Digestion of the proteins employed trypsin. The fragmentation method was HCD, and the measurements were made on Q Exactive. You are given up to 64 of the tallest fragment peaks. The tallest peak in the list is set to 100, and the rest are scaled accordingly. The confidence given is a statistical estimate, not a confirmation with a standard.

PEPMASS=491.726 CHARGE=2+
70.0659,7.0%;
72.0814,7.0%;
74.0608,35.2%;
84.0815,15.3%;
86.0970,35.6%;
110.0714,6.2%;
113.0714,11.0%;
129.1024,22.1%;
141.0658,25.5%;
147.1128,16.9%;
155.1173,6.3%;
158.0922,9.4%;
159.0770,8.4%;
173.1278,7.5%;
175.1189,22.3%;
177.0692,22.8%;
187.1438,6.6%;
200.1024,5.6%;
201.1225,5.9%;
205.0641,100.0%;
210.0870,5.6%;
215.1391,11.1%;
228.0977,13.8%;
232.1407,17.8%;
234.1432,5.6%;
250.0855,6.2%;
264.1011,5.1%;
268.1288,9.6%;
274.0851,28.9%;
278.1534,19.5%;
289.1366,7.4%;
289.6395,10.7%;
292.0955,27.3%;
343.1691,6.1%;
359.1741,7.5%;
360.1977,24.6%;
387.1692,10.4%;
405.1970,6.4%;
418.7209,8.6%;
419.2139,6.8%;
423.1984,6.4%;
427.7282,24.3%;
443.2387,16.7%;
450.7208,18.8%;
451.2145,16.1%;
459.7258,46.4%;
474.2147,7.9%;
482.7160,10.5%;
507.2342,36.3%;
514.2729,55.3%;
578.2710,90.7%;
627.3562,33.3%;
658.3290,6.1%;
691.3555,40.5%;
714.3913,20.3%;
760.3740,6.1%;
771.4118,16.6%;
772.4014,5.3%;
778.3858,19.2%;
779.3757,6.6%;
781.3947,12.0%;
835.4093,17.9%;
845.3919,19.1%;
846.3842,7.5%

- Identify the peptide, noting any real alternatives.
  M[Oxidation]GSIAM[Oxidation]QGR (99%)

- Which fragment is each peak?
  - b2, 205.0641
- y5, 578.2710
- y5-CH4SO, 514.2729
- precursor-CH4SO++, 459.7258
- y6, 691.3555
- y4, 507.2342
- imm. L/I, 86.0970
- y6-CH4SO, 627.3562
- b3-H2O, 274.0851
- b3, 292.0955
- b2-CH4SO, 141.0658
- y3, 360.1977
- a2, 177.0692
- y1, 175.1189
- y7-CH4SO, 714.3913
- y7, 778.3858
- y8, 835.4093
- y2, 232.1407
- y4-CH4SO, 443.2387
- y8-CH4SO, 771.4118
- b3-CH4SO, 228.0977
- y5++, 289.6395
- precursor-H2O++, 482.7160
- b4-H2O, 387.1692
- y1-NH3, 158.0922
- internal SI-CO, 173.1278
- y7-H2O, 760.3740
- y3-NH3, 343.1691
- internal SI, 201.1225
- a3, 264.1011

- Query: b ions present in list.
  b2 and b3.